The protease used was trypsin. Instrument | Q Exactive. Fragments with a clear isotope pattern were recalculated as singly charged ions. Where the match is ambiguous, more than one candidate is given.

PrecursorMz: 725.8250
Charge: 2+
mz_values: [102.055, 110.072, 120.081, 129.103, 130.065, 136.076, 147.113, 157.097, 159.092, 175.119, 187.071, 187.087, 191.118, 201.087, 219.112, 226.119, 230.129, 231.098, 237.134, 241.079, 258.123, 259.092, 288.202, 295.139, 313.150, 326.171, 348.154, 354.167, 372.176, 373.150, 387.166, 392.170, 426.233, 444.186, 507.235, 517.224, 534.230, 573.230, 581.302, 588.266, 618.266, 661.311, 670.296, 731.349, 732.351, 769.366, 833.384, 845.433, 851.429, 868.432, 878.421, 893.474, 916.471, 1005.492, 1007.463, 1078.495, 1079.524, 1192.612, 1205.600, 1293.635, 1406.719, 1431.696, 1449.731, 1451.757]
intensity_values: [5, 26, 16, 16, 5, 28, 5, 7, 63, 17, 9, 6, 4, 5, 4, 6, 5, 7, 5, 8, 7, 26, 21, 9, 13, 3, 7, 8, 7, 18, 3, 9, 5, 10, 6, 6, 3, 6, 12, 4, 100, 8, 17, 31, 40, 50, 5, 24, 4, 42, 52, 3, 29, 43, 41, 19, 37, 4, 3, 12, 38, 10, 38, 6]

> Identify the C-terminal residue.
R (arginine).

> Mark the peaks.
{"175.119": "y1", "392.170": "y3", "618.266": "y5", "731.349": "y6", "878.421": "y7", "1007.463": "y8", "1078.495": "y9", "187.071": "b2", "373.150": "b3", "444.186": "b4", "573.230": "b5", "833.384": "b7", "348.154": "int AEF", "387.166": "int EWA", "102.055": "imm(E)", "120.081": "imm(F)", "159.092": "imm(W)"}

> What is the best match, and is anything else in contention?
GEWAEFLPEC(cam)GR
Confidence in the match: 0.99

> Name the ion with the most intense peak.
The peak at m/z 618.266 is y5: the last 5 residues (PECGR), charge 1+.

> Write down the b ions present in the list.
b2, b3, b4, b5 and b7.